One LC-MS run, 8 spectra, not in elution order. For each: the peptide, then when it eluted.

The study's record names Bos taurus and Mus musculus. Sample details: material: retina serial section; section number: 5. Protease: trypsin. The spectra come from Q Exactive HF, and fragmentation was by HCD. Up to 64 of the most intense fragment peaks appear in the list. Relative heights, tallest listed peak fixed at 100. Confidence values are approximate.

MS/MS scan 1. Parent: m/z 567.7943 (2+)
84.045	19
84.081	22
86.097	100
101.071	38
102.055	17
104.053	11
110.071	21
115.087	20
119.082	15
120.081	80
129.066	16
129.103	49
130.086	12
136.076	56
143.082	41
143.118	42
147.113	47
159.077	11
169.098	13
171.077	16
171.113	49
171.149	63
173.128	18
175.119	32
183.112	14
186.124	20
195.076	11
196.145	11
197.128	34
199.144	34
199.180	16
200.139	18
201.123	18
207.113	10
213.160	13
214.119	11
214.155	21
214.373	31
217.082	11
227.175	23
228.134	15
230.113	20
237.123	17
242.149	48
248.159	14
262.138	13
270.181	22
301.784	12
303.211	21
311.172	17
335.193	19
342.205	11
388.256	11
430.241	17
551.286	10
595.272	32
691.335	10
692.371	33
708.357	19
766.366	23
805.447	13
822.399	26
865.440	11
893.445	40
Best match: AAVANLMESTK (confidence 99%)
Assigned peaks: immonium E-H2O at 84.045 | immonium K-NH3 at 84.081 | immonium L/I at 86.097 | immonium E at 102.055 | immonium M at 104.053 | a2 at 115.087 | y1-H2O at 129.103 | y1-NH3 at 130.086 | b2 at 143.082 | y1 at 147.113 | a3 at 214.155 | b3 at 242.149 | y2 at 248.159 | y3 at 335.193 | y5 at 595.272 | y6-NH3 at 691.335 | y6 at 708.357 | y7 at 822.399 | y8 at 893.445
tR = 48.1 min

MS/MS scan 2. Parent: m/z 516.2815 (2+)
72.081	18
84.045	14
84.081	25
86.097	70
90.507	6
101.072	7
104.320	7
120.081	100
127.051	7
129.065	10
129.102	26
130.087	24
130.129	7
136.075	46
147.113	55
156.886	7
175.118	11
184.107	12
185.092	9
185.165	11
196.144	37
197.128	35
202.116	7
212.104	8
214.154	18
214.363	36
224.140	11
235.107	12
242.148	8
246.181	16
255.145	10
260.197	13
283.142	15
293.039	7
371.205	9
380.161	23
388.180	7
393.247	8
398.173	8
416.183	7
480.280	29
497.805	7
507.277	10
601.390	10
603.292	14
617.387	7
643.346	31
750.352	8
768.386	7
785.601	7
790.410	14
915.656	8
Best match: QLFYSFVK (confidence 99%)
Assigned peaks: immonium V at 72.081 | immonium Q-NH3 at 84.045 | immonium K-NH3 at 84.081 | immonium L/I at 86.097 | a1 at 101.072 | immonium F at 120.081 | y1-H2O at 129.102 | y1-NH3 at 130.087 | immonium Y at 136.075 | y1 at 147.113 | a2 at 214.154 | b2-H2O at 224.140 | internal SF at 235.107 | b2 at 242.148 | y2 at 246.181 | b3-H2O at 371.205 | internal FYS-H2O at 380.161 | y3 at 393.247 | internal FYS at 398.173 | y4 at 480.280 | parent-H2O 2+ at 507.277 | y5 at 643.346 | b6-H2O at 768.386 | y6 at 790.410
tR = 72.9 min

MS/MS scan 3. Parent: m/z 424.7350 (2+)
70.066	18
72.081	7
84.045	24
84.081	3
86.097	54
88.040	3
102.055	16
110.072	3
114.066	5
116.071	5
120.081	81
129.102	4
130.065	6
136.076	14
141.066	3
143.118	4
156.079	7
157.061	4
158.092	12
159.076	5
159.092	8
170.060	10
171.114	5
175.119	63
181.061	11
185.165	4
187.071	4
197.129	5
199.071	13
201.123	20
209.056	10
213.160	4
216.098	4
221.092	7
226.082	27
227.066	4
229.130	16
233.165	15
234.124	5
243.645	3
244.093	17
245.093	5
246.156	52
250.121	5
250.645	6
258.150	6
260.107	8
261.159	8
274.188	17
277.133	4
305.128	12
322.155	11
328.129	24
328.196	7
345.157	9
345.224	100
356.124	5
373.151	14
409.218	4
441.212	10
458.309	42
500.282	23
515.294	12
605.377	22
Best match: ENFLVAR (confidence 99%)
Assigned peaks: immonium V at 72.081 | immonium E-H2O at 84.045 | immonium L/I at 86.097 | a1 at 102.055 | immonium F at 120.081 | internal VA-CO at 143.118 | y1-NH3 at 158.092 | internal VA at 171.114 | y1 at 175.119 | internal LV-CO at 185.165 | internal LV at 213.160 | a2 at 216.098 | b2-H2O at 226.082 | b2-NH3 at 227.066 | y2-NH3 at 229.130 | internal FL-CO at 233.165 | b2 at 244.093 | y2 at 246.156 | internal FL at 261.159 | y3-NH3 at 328.196 | y3 at 345.224 | b3-H2O at 373.151 | y4 at 458.309 | y5 at 605.377
tR = 48.8 min

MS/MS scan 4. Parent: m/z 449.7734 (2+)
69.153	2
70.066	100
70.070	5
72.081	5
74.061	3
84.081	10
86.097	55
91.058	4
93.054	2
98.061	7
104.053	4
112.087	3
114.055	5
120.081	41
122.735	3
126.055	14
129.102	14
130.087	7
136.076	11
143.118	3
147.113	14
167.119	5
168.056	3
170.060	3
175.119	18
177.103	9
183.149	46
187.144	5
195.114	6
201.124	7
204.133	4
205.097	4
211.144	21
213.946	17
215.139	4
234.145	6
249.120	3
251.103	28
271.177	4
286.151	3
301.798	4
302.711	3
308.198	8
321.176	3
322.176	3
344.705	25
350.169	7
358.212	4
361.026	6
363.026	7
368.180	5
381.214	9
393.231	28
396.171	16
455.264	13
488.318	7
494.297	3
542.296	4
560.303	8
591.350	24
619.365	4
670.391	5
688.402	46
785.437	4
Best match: LPPPLFSK (confidence 99%)
Assigned peaks: immonium P at 70.066 | immonium K-NH3 at 84.081 | immonium L/I at 86.097 | immonium F at 120.081 | y1-H2O at 129.102 | y1-NH3 at 130.087 | y1 at 147.113 | internal PP-CO at 167.119 | a2 at 183.149 | internal PP at 195.114 | b2 at 211.144 | y2 at 234.145 | b3 at 308.198 | y6 2+ at 344.705 | internal PLF at 358.212 | y3 at 381.214 | y7 2+ at 393.231 | internal PPLF at 455.264 | y4 at 494.297 | internal PPLFS at 542.296 | y5 at 591.350 | y6-H2O at 670.391 | y6 at 688.402
tR = 62.2 min

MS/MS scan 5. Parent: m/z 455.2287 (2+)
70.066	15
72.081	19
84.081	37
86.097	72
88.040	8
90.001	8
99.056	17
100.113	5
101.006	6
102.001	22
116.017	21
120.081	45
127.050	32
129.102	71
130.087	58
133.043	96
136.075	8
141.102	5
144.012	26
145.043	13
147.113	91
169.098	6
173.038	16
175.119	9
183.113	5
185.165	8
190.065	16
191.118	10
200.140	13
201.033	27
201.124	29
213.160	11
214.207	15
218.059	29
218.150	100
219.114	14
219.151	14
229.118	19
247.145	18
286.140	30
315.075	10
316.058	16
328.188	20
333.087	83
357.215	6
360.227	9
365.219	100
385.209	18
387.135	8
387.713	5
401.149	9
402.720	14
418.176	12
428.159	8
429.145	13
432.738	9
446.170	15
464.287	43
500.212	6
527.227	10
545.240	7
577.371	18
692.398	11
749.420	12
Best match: C[Carbamidomethyl]GDLVFAK (confidence 99%)
Assigned peaks: immonium V at 72.081 | immonium K-NH3 at 84.081 | immonium L/I at 86.097 | immonium D at 88.040 | immonium F at 120.081 | y1-H2O at 129.102 | y1-NH3 at 130.087 | a1 at 133.043 | y1 at 147.113 | internal LV-CO at 185.165 | a2 at 190.065 | internal FA-CO at 191.118 | y2-H2O at 200.140 | y2-NH3 at 201.124 | internal LV at 213.160 | b2 at 218.059 | y2 at 218.150 | internal FA at 219.114 | internal VF-CO at 219.151 | internal DL at 229.118 | internal VF at 247.145 | internal GDL at 286.140 | b3-H2O at 315.075 | internal DLV at 328.188 | b3 at 333.087 | internal LVF at 360.227 | y3 at 365.219 | internal GDLV at 385.209 | a4 at 418.176 | b4-H2O at 428.159 | b4 at 446.170 | y4 at 464.287 | b5-H2O at 527.227 | b5 at 545.240 | y5 at 577.371 | y6 at 692.398 | y7 at 749.420
tR = 48.5 min

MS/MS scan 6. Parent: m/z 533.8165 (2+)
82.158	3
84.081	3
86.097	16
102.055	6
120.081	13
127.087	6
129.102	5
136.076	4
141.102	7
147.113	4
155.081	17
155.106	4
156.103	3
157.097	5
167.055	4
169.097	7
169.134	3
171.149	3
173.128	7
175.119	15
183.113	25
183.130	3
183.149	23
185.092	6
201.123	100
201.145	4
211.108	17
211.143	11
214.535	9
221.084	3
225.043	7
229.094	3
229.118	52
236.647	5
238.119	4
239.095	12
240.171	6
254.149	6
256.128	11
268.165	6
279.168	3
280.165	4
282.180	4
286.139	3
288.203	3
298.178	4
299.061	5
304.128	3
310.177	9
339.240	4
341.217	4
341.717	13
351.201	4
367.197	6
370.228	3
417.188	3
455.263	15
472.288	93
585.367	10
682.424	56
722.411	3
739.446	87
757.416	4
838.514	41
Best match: EVVGPLPSLR (confidence 99%)
Assigned peaks: immonium L/I at 86.097 | a1 at 102.055 | internal GP-CO at 127.087 | internal VG-CO at 129.102 | internal GP at 155.081 | internal VG at 157.097 | y1 at 175.119 | internal PL-CO at 183.149 | internal PS at 185.092 | a2 at 201.123 | b2-H2O at 211.108 | internal PL at 211.143 | b2 at 229.118 | internal VGP at 254.149 | internal GPL at 268.165 | internal LPS-H2O at 280.165 | y2 at 288.203 | internal LPS at 298.178 | b3-H2O at 310.177 | y6 2+ at 341.717 | b4-H2O at 367.197 | y7 2+ at 370.228 | y4-NH3 at 455.263 | y4 at 472.288 | y5 at 585.367 | y6 at 682.424 | y7 at 739.446 | y8 at 838.514
tR = 64.7 min

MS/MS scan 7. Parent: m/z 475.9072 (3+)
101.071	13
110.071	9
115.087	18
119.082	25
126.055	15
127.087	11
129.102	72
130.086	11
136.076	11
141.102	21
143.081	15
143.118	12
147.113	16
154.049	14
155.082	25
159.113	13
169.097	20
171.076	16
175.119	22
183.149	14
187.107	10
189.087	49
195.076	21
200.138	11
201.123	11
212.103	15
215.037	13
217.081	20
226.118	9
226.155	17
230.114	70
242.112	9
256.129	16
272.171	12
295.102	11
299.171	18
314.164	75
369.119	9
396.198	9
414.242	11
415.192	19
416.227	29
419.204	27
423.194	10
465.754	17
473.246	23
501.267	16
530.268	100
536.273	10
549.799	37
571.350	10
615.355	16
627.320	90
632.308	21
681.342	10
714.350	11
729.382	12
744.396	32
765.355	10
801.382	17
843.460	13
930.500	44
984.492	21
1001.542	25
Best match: GNKDPLSSPGGPGSR (confidence 99%)
Assigned peaks: y1 at 175.119 | internal PGG at 212.103 | internal SPG at 242.112 | a3 at 272.171 | y7 2+ at 314.164 | b4 at 415.192 | y4 at 416.227 | y5 at 473.246 | y6 at 530.268 | y7 at 627.320 | y8 at 714.350 | y9 at 801.382
Likely also present: TQVPASVESQKPR, 3+, precursor 476.26. Ions: b2 at 230.114 | y5 at 615.355 | y6 at 744.396 | y8 at 930.500 | y9 at 1001.542
tR = 29.8 min

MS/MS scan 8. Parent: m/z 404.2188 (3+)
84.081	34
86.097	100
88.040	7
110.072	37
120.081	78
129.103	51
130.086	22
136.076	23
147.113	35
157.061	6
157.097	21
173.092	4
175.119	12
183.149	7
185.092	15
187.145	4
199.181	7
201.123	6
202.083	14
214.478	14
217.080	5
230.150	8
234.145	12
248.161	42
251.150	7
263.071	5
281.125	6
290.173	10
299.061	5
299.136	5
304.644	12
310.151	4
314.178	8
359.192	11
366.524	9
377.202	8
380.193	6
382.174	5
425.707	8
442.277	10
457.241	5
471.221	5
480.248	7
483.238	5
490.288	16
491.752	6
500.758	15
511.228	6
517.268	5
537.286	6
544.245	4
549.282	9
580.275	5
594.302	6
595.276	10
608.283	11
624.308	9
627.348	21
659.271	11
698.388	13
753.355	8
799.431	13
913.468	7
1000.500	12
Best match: LPSNTAHLETK (confidence 99%)
Assigned peaks: immonium K-NH3 at 84.081 | immonium L/I at 86.097 | immonium H at 110.072 | y1-H2O at 129.103 | y1-NH3 at 130.086 | y1 at 147.113 | internal PS-CO at 157.097 | internal TA at 173.092 | a2 at 183.149 | internal PS at 185.092 | internal SN at 202.083 | y2-H2O at 230.150 | y2 at 248.161 | internal HL at 251.150 | internal PSN-H2O at 281.125 | internal PSN at 299.136 | internal TAH at 310.151 | y5 2+ at 314.178 | y3-H2O at 359.192 | y10 3+ at 366.524 | y3 at 377.202 | internal HLE at 380.193 | y8 2+ at 457.241 | internal PSNTA at 471.221 | y4 at 490.288 | y9-H2O 2+ at 491.752 | y9 2+ at 500.758 | y10 2+ at 549.282 | internal PSNTAH at 608.283 | y5 at 627.348 | y6 at 698.388 | y7 at 799.431 | y8 at 913.468 | y9 at 1000.500
tR = 30.3 min